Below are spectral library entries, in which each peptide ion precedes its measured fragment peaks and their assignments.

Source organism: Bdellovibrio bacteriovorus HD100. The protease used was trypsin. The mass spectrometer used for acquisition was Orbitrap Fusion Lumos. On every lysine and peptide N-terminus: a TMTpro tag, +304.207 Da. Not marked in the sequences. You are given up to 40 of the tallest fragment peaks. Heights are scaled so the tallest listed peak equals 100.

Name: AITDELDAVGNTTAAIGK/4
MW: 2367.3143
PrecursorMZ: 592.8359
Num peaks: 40
217.081 3 int. TD
226.817 8
229.118 4 int. LD
230.170 3
239.095 3
245.076 8 int. DE
273.119 3 int. GNT
285.009 5
286.689 3
299.061 4
305.214 3 cleaved tag
338.145 3
344.203 4
346.124 4 int. TDE
353.208 2
355.069 16
356.156 3
358.159 3 int. DEL
376.251 18 b1
417.729 8
451.319 14 y1
474.271 7
489.335 28 b2
507.337 3
508.341 100 y2
531.785 5
567.304 5
572.373 4 b3-H2O
590.382 19 b3
621.424 24 y3
692.462 16 y4
705.409 42 b4
763.498 10 y5
806.456 4 a5
834.451 59 b5
864.546 4 y6
947.536 4 b6
1062.562 7 b7
1133.599 8 b8
1232.669 4 b9
Conf.: near certain, 99%